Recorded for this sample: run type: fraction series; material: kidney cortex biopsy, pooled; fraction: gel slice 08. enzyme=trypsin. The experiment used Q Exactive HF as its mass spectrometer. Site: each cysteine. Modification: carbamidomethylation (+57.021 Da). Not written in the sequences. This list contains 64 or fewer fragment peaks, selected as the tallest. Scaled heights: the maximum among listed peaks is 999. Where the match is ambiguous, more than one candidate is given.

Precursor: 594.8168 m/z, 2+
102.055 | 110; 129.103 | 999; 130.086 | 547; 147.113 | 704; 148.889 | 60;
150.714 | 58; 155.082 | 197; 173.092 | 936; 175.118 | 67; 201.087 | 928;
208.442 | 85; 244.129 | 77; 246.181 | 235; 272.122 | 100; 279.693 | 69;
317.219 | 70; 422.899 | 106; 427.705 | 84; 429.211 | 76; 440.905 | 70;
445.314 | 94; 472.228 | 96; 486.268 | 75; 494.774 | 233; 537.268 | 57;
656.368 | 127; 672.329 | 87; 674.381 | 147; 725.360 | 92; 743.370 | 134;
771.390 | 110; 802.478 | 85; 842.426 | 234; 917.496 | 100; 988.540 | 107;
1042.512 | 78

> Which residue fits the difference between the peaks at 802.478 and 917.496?
The gap is 115.018, which matches aspartate (D), residue mass 115.027.

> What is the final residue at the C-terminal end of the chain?
K, lysine.

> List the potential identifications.
* AEADKNDKAVK: very strong, 99%

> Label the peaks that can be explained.
immonium E = 102.055, y1-H2O = 129.103, y1-NH3 = 130.086, y1 = 147.113, a2 = 173.092, b2 = 201.087, a3 = 244.129, y2 = 246.181, b3 = 272.122, y3 = 317.219, b8-H2O 2+ = 427.705, internal-ADKN = 429.211, y4 = 445.314, b9 2+ = 472.228, y9-NH3 2+ = 486.268, y9 2+ = 494.774, y6-H2O = 656.368, y6 = 674.381, y7 = 802.478, y8 = 917.496, y9 = 988.540, b10 = 1042.512

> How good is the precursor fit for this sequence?
m/z calculated: 594.8146. Resulting error: +3.7 ppm.

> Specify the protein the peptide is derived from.
Heat shock protein HSP 90-beta (HSP90AB1, P08238), residues 642 to 652 (shared; other genes: 1).

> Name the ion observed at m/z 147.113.
m/z 147.113 corresponds to y1, i.e. the last residue (K), charge 1+.

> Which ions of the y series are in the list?
y1, y2, y3, y4, y6, y7, y8 and y9.